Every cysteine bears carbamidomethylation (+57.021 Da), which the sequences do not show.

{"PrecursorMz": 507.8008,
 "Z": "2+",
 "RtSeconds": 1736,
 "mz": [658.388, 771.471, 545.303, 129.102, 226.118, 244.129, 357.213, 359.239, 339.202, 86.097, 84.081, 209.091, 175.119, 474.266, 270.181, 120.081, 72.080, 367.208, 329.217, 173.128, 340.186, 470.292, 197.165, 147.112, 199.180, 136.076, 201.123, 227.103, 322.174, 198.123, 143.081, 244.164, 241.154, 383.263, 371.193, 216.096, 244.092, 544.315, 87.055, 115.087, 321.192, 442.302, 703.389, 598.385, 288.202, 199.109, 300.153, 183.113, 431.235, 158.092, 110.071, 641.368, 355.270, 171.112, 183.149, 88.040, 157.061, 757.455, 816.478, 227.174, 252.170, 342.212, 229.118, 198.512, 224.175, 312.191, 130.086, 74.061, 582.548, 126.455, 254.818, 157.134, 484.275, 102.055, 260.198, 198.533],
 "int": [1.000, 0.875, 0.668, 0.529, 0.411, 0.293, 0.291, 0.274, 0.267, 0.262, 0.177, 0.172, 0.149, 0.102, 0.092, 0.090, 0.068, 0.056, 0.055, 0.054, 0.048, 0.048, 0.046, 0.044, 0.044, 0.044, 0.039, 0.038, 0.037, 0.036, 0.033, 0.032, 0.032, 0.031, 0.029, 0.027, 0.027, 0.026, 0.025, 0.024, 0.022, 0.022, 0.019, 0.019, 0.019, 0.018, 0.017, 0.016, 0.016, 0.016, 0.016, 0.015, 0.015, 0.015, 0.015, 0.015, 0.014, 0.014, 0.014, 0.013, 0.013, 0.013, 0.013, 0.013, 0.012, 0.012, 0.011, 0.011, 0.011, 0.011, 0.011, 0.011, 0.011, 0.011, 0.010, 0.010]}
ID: DKLIADAIR (confidence 0.99)
Modifications: none
Chemical formula: C44H79N13O14
Theoretical neutral mass: 1013.5869 Da
Precursor error: +0.1 ppm
Intensity explained: 73%
Backbone bonds with an ion: 7 of 8
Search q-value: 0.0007
Order taken from the database: D1-K2
Assignments: 175.119 is y1; 288.202 is y2; 359.239 is y3; 474.266 is y4; 545.303 is y5; 658.388 is y6; 771.471 is y7; 244.129 is b2; 357.213 is b3; 470.292 is b4; 158.092 is y1-NH3; 342.212 is y3-NH3; 226.118 is b2-H2O; 227.103 is b2-NH3; 339.202 is b3-H2O; 340.186 is b3-NH3; 88.040 is a1; 329.217 is a3; 442.302 is a4; 199.180 is LI-CO internal; 227.174 is LI internal; 300.153 is IAD internal; 355.270 is KLI internal; 371.193 is IADA internal; 84.081 is immonium K-NH3; 86.097 is immonium L/I

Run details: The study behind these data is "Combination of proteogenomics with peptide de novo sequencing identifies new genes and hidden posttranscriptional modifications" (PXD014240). This sample is of Sordaria macrospora origin. Experimental condition: strain: R19027 (wild type); genotype: wild type; genome: PRJNA391581; material: mycelium; time: 7 days; medium: BMM liquid medium; method: trypsin digestion, pH 8. Digested with trypsin.